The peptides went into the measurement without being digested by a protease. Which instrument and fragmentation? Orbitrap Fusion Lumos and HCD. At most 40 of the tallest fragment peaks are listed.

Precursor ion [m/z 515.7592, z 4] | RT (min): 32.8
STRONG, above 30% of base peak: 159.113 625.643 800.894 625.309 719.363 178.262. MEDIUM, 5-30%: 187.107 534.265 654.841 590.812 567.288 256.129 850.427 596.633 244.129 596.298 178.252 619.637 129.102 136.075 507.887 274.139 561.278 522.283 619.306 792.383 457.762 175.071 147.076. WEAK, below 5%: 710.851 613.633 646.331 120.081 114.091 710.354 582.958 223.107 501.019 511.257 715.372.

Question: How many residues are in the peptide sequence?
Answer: Length: 18 residues.

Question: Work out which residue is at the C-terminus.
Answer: The residue is glutamine (Q).

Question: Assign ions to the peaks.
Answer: imm(Y) 136.08, y1 147.08, a2 159.11, int. SS 175.07, b2 187.11, b3-H2O 256.13, b3 274.14, y8 2+ 457.76, precursor-H2O 4+ 511.26, y9 2+ 522.28, y13 3+ 534.27, y14 3+ 567.29, y10 2+ 590.81, y15 3+ 596.30, y15 3+ M+1 596.63, y16 3+ 625.31, y16 3+ M+1 625.64, y11-NH3 2+ 646.33, y11 2+ 654.84, y12-H2O 2+ 710.35, y12-NH3 2+ 710.85, y12 2+ 719.36, y13-NH3 2+ 792.38, y13 2+ 800.89, y14 2+ 850.43

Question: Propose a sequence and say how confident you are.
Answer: SVSSVYEQHESTPLRGRQ
Confidence: near certain, 99%
Lower-ranked matches: n/a

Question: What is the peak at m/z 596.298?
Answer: The signal at m/z 596.298 corresponds to y15 3+, namely the last 15 residues (SVYEQHESTPLRGRQ), charge 3+.

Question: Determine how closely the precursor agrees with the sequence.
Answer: Against the calculated m/z of 515.7593, the error is -0.3 ppm.

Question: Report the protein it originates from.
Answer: Fibronectin (FN1, P02751), residues 1428 to 1445.